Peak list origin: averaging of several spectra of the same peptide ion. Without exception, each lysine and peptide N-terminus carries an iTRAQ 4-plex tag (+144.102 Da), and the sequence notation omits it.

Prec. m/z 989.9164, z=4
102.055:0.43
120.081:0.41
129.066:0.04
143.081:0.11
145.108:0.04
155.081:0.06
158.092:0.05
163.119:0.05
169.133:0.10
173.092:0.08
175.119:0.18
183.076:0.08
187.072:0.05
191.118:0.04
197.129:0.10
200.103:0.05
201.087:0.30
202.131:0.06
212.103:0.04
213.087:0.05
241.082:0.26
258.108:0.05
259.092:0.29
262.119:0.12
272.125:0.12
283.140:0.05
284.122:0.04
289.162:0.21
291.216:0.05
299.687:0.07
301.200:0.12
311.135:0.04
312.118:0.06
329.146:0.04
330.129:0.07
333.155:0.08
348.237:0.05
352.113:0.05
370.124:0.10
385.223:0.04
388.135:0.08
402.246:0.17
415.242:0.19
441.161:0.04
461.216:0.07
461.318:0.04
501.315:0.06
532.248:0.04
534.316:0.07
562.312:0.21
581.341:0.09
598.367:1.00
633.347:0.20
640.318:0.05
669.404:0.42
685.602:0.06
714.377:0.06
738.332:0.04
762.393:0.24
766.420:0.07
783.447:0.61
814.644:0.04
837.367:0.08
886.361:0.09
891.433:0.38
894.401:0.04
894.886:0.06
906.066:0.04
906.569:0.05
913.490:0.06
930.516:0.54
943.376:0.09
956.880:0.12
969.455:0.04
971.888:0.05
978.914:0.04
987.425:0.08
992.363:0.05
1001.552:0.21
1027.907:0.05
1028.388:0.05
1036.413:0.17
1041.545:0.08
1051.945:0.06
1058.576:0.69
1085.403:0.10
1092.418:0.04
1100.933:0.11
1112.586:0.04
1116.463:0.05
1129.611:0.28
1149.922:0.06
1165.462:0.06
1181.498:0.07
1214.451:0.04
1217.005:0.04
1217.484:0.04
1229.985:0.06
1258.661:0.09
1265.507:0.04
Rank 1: GVNFAEEPM[+15.9949]RS[+79.9663]DS[+79.9663]ENGEEEEAAEAGAFNAPVINR (0.99)
Modified residues: oxidation on M9, phosphorylation on S11 and phosphorylation on S13 | Elemental formula: C155[13C]3H244N45[15N]O67P2S | Calculated monoisotopic mass: 3955.6367 Da | Protein: cAMP-dependent protein kinase type II-beta regulatory subunit (Prkar2b, P31324) | Species: Mus musculus
Labelled peaks:
y1 +R	175.119
y2 +N	289.162
y3 +I	402.246
y4 +V	501.315
y5 +P	598.367
y5++	299.687
y6 +A	669.404
y7 +N	783.447
y8 +F	930.516
y9 +A	1001.552
y10 +G	1058.576
y11 +A	1129.611
y12 +E	1258.661
b1 +G	202.131
b2 +V	301.200
b3 +N	415.242
b4 +F	562.312
b5 +A	633.347
b6 +E	762.393
b7 +E	891.433
b15++	992.363
b17++ +GE	1085.403
b18++ +E	1149.922
b19++ +E	1214.451
y1-NH3	158.092
y3-NH3	385.223
y5-NH3	581.341
y7-NH3	766.420
y8-NH3	913.490
y10-NH3	1041.545
y11-NH3	1112.586
b12-H3PO4++	738.332
b14-H3PO4++	886.361
b15-H3PO4++	943.376
b16-H3PO4++	971.888
b17-H3PO4++	1036.413
b18-H3PO4++	1100.933
b19-H3PO4++	1165.462
b20-H3PO4++	1229.985
a4	534.316
AG internal	129.066
AA internal	143.081
PV-CO internal	169.133
AE-CO internal	173.092
AE-H2O internal	183.076
GE internal	187.072
PV internal	197.129
AGA internal	200.103
AE internal	201.087
EE-H2O internal	241.082
EAG internal	258.108
EE internal	259.092
NF internal	262.119
EAA internal	272.125
NAP internal	283.140
AEE-H2O internal	312.118
AEAG internal	329.146
AEE internal	330.129
NFA internal	333.155
EEE-H2O internal	370.124
EEE internal	388.135
immonium E	102.055
immonium F	120.081
whole tag	145.108

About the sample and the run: Sample species: Mus musculus. The spectra were recorded with HCD fragmentation.